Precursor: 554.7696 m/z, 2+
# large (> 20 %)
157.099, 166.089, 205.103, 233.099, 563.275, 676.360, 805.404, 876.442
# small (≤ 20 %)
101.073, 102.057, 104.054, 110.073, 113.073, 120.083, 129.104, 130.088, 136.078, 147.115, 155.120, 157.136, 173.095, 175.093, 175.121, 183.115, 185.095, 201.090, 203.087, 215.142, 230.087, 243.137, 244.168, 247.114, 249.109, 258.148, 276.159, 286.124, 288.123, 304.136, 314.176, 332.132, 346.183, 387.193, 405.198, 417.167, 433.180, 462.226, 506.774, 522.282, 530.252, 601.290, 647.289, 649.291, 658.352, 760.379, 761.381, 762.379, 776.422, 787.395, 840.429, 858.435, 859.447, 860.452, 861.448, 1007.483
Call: TMAELTGEEK (0.99)
Modifications: none
Calculated monoisotopic mass: 1107.5118 Da
Mass error: +11.6 ppm
Intensity explained: 65%
Backbone bonds with an ion: 8 of 9
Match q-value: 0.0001
From protein: Multifunctional fusion protein (rph, A0A7Z8G3C2)
Precursor neutral mass: 1107.525 Da
Fragment assignments:
m/z 147.115: y1+ +K
m/z 276.159: y2+ +E
m/z 462.226: y4+ +GE
m/z 563.275: y5+ +T
m/z 676.360: y6+ +L
m/z 805.404: y7+ +E
m/z 876.442: y8+ +A
m/z 1007.483: y9+ +M
m/z 233.099: b2+ +TM
m/z 304.136: b3+ +A
m/z 433.180: b4+ +E
m/z 129.104: y1-H2O+
m/z 130.088: y1-NH3+
m/z 258.148: y2-H2O+
m/z 387.193: y3-H2O+
m/z 658.352: y6-H2O+
m/z 787.395: y7-H2O+
m/z 858.435: y8-H2O+
m/z 286.124: b3-H2O+
m/z 205.103: a2+
m/z 173.095: internal-AE-CO
m/z 175.093: internal-MA-CO
m/z 201.090: internal-AE
m/z 203.087: internal-MA
m/z 215.142: internal-LT
m/z 243.137: internal-EL
m/z 288.123: internal-TGE
m/z 314.176: internal-AEL
m/z 332.132: internal-MAE
m/z 417.167: internal-TGEE
m/z 102.057: E immonium
m/z 104.054: M immonium
Likely also present: VM[Oxidation]VIC[Carbamidomethyl]ENPK [z=2] - y2+ 244.168, b2+ 247.114, b3+ 346.183, y5+ 647.289, y6+ 760.379, y7+ 859.447

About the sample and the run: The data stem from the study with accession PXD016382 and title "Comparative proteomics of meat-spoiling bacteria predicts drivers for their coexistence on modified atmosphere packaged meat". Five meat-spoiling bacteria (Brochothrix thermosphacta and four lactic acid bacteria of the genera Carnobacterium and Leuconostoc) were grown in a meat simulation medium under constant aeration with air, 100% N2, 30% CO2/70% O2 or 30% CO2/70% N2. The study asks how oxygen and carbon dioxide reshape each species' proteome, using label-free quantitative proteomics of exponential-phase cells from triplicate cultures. Experimental condition: material: bacterial cells; medium: meat simulation medium; time: exponential growth phase. Enzymatic digestion was performed using trypsin. How were the spectra acquired? On Q Exactive HF-X, using HCD.